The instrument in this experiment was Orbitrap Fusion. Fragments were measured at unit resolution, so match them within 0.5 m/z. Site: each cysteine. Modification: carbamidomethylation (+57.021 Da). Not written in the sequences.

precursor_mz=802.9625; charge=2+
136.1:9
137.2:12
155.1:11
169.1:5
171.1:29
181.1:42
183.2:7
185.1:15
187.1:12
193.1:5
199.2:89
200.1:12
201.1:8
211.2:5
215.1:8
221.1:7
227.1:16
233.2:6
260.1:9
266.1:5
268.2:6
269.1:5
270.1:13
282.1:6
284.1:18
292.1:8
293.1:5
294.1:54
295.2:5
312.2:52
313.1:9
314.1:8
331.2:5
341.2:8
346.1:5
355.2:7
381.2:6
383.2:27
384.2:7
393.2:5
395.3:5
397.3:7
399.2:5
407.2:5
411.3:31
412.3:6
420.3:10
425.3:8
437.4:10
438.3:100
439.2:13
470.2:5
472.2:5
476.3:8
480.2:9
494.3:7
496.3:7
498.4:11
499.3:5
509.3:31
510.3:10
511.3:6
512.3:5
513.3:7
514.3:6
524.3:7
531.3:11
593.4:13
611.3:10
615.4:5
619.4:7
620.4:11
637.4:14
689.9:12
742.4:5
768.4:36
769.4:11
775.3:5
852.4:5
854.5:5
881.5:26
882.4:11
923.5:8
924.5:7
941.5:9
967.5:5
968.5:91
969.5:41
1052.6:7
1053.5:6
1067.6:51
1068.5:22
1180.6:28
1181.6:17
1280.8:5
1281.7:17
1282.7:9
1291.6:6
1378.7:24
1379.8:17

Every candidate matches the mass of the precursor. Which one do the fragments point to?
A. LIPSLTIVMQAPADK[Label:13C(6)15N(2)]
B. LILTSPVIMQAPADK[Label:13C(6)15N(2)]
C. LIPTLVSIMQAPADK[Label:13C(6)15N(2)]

Best fit: C
Series b and y, matched ions: 15 for A, 13 for B and 17 for C.

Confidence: confident
Peaks accounted for: 155.1 (y1), 270.1 (y2), 341.2 (y3), 438.3 (y4), 509.3 (y5), 768.4 (y7), 881.5 (y8), 968.5 (y9), 1067.6 (y10), 1180.6 (y11), 1281.7 (y12), 1378.7 (y13), 689.9 (y13++), 227.1 (b2), 425.3 (b4), 137.2 (y1-H2O), 420.3 (y4-H2O), 407.2 (b4-H2O), 199.2 (a2), 397.3 (a4), 620.4 (y6-NH3 or b6-NH3), 637.4 (b6 or y6), 439.2 (y4 isotope), 510.3 (y5 isotope), 769.4 (y7 isotope), 882.4 (y8 isotope), 969.5 (y9 isotope), 1068.5 (y10 isotope), 1181.6 (y11 isotope), 1282.7 (y12 isotope), 1379.8 (y13 isotope)